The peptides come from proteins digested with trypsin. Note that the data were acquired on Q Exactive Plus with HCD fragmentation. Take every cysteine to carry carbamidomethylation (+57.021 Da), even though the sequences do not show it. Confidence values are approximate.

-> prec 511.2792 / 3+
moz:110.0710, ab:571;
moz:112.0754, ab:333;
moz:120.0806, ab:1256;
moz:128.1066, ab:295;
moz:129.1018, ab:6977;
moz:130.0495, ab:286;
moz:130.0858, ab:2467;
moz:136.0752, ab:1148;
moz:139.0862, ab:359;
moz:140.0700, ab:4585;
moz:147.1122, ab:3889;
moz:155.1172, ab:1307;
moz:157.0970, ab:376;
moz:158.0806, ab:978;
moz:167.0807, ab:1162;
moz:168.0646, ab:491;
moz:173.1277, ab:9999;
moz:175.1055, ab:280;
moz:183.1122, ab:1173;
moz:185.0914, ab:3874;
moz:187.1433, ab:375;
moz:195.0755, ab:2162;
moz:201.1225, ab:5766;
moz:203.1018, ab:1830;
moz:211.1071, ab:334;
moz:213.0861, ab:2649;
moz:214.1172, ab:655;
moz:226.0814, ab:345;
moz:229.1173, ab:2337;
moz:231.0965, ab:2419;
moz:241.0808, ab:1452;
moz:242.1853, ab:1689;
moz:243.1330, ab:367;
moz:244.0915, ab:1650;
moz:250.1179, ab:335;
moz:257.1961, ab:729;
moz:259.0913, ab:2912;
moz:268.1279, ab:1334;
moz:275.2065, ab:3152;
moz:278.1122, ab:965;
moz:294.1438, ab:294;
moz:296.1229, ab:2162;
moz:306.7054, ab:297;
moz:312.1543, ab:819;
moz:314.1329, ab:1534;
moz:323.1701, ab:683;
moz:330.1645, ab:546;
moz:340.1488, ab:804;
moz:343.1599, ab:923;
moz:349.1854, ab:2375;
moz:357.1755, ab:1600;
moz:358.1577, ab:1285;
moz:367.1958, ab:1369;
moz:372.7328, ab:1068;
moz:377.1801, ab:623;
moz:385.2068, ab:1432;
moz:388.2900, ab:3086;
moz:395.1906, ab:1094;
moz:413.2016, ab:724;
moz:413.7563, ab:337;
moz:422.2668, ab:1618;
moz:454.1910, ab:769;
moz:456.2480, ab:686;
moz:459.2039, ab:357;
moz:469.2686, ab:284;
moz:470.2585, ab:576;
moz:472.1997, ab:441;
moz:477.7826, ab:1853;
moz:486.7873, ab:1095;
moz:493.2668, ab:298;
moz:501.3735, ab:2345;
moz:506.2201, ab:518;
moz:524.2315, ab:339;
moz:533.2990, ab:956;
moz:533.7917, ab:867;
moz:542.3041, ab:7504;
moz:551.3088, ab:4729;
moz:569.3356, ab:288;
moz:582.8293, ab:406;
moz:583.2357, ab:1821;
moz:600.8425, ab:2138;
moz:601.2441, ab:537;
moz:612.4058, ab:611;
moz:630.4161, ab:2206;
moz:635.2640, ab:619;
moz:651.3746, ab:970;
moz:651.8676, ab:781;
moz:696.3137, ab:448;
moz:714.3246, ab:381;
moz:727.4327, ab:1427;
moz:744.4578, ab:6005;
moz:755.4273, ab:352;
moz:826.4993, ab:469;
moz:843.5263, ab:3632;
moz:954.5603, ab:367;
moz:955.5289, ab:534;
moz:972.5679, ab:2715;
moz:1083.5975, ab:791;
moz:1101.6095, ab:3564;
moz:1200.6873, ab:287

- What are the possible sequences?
  * ETTVEEVNEILKK, confident

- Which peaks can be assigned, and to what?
  147.1122  y1
275.2065  y2
388.2900  y3
501.3735  y4
630.4161  y5
744.4578  y6
372.7328  y6(2+)
843.5263  y7
422.2668  y7(2+)
972.5679  y8
486.7873  y8(2+)
1101.6095  y9
551.3088  y9(2+)
1200.6873  y10
600.8425  y10(2+)
231.0965  b2
129.1018  y1-H2O
130.0858  y1-NH3
257.1961  y2-H2O
612.4058  y5-H2O
306.7054  y5-H2O(2+)
727.4327  y6-NH3
826.4993  y7-NH3
413.7563  y7-NH3(2+)
954.5603  y8-H2O
477.7826  y8-H2O(2+)
1083.5975  y9-H2O
542.3041  y9-H2O(2+)
213.0861  b2-H2O
314.1329  b3-H2O
413.2016  b4-H2O
203.1018  a2
173.1277  TV-CO internal
183.1122  TV-H2O internal
201.1225  TV internal
211.1071  VE-H2O internal
214.1172  VN internal
226.0814  NE-H2O internal
229.1173  VE internal
241.0808  EE-H2O internal
242.1853  LK internal
243.1330  EI internal
244.0915  NE internal
259.0913  EE internal
312.1543  TVE-H2O internal
330.1645  TVE internal
340.1488  VEE-H2O internal
343.1599  EVN internal
357.1755  NEI internal
358.1577  VEE internal
459.2039  TVEE internal
470.2585  NEIL internal
472.1997  EEVN internal

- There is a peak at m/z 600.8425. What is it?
  At m/z 600.8425 the ion is y10(2+), which denotes the last 10 residues (VEEVNEILKK), charge 2+.